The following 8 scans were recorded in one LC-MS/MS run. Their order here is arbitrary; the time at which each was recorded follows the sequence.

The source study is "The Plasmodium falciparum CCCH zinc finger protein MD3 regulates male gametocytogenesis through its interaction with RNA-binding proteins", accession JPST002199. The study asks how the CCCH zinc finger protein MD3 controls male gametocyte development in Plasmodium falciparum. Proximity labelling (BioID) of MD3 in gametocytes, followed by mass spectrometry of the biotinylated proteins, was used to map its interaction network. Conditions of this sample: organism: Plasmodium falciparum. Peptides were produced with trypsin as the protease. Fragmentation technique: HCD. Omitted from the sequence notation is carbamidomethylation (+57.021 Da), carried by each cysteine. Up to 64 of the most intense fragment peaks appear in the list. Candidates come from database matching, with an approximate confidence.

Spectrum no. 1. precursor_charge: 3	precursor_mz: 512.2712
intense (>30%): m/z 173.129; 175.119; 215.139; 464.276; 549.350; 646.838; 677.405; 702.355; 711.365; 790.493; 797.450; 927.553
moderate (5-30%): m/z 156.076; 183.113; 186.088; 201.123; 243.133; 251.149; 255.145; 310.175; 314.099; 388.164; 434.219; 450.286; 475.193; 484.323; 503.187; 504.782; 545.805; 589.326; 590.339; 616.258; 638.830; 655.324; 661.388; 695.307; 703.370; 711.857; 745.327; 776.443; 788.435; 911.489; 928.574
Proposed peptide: LEDSYHLQVFKR (99%)
Assigned peaks: y1 +R = 175.119, y3 +FK = 450.286, y4 +V = 549.350, y5 +Q = 677.405, y6 +L = 790.493, y7 +H = 927.553, y7++ = 464.276, y8++ +Y = 545.805, y9++ +S = 589.326, y10++ +D = 646.838, y11++ +E = 711.365, b2 +LE = 243.133, b6 = 745.327, y11-H2O++ = 702.355, a2 = 215.139, internal-HL = 251.149, internal-SYH = 388.164, internal-DSYH = 503.187
Recorded at 27.4 min

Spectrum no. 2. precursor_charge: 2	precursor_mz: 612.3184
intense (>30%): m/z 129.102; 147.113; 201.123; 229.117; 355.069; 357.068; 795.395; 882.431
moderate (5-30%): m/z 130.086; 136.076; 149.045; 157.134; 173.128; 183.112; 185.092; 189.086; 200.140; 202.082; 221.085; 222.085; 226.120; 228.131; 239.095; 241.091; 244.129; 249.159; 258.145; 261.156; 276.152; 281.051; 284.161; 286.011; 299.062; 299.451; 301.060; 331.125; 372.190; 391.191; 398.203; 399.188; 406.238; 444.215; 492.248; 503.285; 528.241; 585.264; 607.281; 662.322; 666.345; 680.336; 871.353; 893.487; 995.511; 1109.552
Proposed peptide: DIISPIGHDEK (99%)
Assigned peaks: y1 +K = 147.113, y2 +E = 276.152, y4 +HD = 528.241, y5 +G = 585.264, y7 +PI = 795.395, y7++ = 398.203, y8 +S = 882.431, y9 +I = 995.511, b2 +DI = 229.117, y1-H2O = 129.102, y1-NH3 = 130.086, y2-H2O = 258.145, y6-H2O = 680.336, a2 = 201.123
Recorded at 25.0 min

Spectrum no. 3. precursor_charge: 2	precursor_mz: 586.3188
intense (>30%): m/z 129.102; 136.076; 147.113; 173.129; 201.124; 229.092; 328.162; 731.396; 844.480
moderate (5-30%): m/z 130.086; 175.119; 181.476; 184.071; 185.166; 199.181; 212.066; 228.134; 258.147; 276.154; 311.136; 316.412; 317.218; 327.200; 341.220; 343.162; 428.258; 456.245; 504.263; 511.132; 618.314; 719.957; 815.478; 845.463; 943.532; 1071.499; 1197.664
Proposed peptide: NNVILNDIEK (99%)
Assigned peaks: y1 +K = 147.113, y2 +E = 276.154, y4 +DI = 504.263, y5 +N = 618.314, y6 +L = 731.396, y7 +I = 844.480, y8 +V = 943.532, b2 +NN = 229.092, b3 +V = 328.162, y1-H2O = 129.102, y1-NH3 = 130.086, y2-H2O = 258.147, b2-NH3 = 212.066, b3-NH3 = 311.136, internal-LN = 228.134, internal-NVI = 327.200, internal-ILN = 341.220, internal-LND = 343.162, internal-ILND = 456.245
Recorded at 29.6 min

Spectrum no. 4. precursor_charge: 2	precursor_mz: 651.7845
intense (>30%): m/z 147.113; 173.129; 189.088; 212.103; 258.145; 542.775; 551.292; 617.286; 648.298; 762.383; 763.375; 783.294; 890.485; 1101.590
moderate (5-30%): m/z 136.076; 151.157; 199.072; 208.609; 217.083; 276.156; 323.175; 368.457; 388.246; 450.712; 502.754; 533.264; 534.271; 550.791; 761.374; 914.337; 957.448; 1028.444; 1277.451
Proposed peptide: DTEGHNEMLEK (99%)
Assigned peaks: y1 +K = 147.113, y2 +E = 276.156, y6 = 763.375, y7++ +H = 450.712, y8 +G = 957.448, b2 +DT = 217.083, b7 = 783.294, b8 +M = 914.337, y2-H2O = 258.145, b2-H2O = 199.072, a2 = 189.088
Recorded at 16.4 min

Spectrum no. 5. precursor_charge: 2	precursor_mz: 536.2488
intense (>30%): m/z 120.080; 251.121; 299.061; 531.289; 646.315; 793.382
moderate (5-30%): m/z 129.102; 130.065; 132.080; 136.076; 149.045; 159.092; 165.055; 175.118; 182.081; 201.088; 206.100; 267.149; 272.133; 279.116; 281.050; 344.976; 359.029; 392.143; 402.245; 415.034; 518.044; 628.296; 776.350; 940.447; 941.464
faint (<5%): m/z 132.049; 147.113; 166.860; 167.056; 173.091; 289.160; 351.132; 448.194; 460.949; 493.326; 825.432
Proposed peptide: MFFDELNR (99%)
Assigned peaks: y1 +R = 175.118, y2 +N = 289.160, y3 +L = 402.245, y4 +E = 531.289, y5 +D = 646.315, y6 +F = 793.382, y7 +F = 940.447, b2 +MF = 279.116, y2-NH3 = 272.133, y5-H2O = 628.296, y6-NH3 = 776.350, a2 = 251.121, internal-FDE = 392.143, immonium F = 120.080
Recorded at 34.4 min

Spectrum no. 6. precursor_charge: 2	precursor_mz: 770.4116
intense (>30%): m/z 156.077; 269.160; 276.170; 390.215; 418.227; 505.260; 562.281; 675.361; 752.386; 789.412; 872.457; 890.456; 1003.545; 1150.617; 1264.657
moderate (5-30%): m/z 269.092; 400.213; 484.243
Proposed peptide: FKNFLTNIGSPSSK (99%)
Assigned peaks: y4 = 418.227, y5 +S = 505.260, y6 +G = 562.281, y7 +I = 675.361, y8 +N = 789.412, y9 +T = 890.456, y10 +L = 1003.545, y11 +F = 1150.617, y12 +N = 1264.657, b2 +FK = 276.170, b3 +N = 390.215, y4-H2O = 400.213, y9-H2O = 872.457
Recorded at 31.6 min

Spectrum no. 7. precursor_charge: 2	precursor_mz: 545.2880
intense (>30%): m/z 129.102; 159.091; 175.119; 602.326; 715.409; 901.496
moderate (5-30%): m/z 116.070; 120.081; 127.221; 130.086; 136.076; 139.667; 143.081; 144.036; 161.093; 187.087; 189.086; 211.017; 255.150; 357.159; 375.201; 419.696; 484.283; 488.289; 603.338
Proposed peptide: STWLNIAER (99%)
Assigned peaks: y1 +R = 175.119, y3 +AE = 375.201, y4 +I = 488.289, y5 +N = 602.326, y6 +L = 715.409, y7 +W = 901.496, b2 +ST = 189.086, b3-H2O = 357.159, a2 = 161.093, immonium W = 159.091
Recorded at 32.8 min

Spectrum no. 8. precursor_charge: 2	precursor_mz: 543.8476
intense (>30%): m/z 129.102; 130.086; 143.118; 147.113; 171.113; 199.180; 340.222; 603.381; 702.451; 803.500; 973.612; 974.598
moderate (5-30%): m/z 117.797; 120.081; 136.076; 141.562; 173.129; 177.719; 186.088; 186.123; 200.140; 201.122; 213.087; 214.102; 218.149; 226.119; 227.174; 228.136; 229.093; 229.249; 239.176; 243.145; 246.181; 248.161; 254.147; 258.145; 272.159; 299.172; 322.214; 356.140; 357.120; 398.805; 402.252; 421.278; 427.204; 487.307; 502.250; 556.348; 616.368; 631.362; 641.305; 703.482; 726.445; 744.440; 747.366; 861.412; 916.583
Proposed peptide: IGITVNKLTK (99%)
Assigned peaks: y1 +K = 147.113, y2 +T = 248.161, y5 +NKL = 603.381, y6 +V = 702.451, y7 +T = 803.500, y7++ = 402.252, y8 +I = 916.583, y9 +G = 973.612, y9++ = 487.307, b2 +IG = 171.113, b7 = 726.445, y1-H2O = 129.102, y1-NH3 = 130.086, a2 = 143.118, internal-GIT = 272.159
Recorded at 25.2 min